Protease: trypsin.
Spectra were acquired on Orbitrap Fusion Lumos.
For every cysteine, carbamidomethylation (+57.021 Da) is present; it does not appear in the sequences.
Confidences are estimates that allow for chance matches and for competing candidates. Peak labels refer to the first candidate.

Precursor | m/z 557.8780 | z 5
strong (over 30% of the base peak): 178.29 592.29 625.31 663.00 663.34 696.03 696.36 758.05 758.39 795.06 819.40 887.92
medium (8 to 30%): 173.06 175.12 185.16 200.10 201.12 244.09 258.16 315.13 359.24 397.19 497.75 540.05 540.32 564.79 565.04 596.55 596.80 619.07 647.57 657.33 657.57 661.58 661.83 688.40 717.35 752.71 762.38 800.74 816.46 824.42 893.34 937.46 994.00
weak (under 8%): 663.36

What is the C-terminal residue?
R (arginine).

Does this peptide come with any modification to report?
The answer is no.

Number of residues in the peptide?
25 residues.

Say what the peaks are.
int GD at 173.06, y1 at 175.12, b3 at 200.10, int QD at 244.09, b4 at 315.13, y3 at 359.24, y15^3 at 592.29, y16^3 at 625.31, y17^3 at 663.00, y17^3 iso1 at 663.34, y18^3 at 696.03, y18^3 iso1 at 696.36, y6 at 717.35, y19^3 at 758.05, y19^3 iso1 at 758.39, y20^3 at 800.74, y14^2 at 819.40, y21^3 at 824.42, y15^2 at 887.92, y16^2 at 937.46, y17^2 at 994.00

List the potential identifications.
AAGDAQWVLVHDAARPCLHQDDLAR
Certainty: 99%

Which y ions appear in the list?
y1, y3, y6, y14, y15, y16, y17, y18, y19, y20 and y21.

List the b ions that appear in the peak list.
b3 and b4.